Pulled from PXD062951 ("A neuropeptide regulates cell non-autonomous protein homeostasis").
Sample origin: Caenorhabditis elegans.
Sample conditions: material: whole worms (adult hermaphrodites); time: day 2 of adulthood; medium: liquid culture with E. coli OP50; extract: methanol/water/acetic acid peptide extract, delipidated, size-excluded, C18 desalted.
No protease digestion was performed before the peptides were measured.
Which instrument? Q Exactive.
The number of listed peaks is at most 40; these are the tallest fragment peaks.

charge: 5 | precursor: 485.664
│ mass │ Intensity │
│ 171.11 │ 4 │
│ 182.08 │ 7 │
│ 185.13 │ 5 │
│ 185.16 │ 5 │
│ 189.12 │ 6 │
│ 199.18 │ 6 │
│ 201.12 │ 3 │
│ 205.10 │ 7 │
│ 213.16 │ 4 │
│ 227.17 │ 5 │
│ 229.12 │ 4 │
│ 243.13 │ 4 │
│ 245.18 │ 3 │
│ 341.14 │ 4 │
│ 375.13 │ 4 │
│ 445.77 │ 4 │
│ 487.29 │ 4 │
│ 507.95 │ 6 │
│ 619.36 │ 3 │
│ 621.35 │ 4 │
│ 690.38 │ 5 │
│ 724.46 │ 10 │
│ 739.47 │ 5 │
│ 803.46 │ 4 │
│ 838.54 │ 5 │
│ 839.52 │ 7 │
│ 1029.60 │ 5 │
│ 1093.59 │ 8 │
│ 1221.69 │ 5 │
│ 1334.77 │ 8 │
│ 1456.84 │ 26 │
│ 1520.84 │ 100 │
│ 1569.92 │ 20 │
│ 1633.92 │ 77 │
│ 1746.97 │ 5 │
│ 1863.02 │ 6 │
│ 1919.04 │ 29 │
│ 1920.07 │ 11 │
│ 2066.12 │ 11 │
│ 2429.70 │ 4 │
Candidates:
  EASAFGDIIGELKGKGLGGRM(+15.99)RF-(-0.98) | highly likely
Mods: oxidation on M21 and amidation on the C-terminus; Formula: C106H174N32O31S; Intensity explained: 76%; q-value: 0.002; From protein: FMRFamide-like neuropeptides 27 (flp-27, Q18184); Species: Caenorhabditis elegans; Residues whose order the peaks leave open: E1-A4, G10-E11, G14-F23
Peak identities:
y(10): 1093.59
y(11): 1221.69
y(12): 1334.77
y(14): 1520.84
y(15): 1633.92
y(16): 1746.97
y(17)^3: 621.35
y(18): 1919.04
y(19): 2066.12
y(10)-CH4SO: 1029.60
y(14)-CH4SO: 1456.84
y(15)-CH4SO: 1569.92
b(4)-H2O: 341.14
int. IG: 171.11
int. II-CO: 199.18
int. DI-CO: 201.12
int. FG: 205.10
int. II: 227.17
int. DI: 229.12
int. EL: 243.13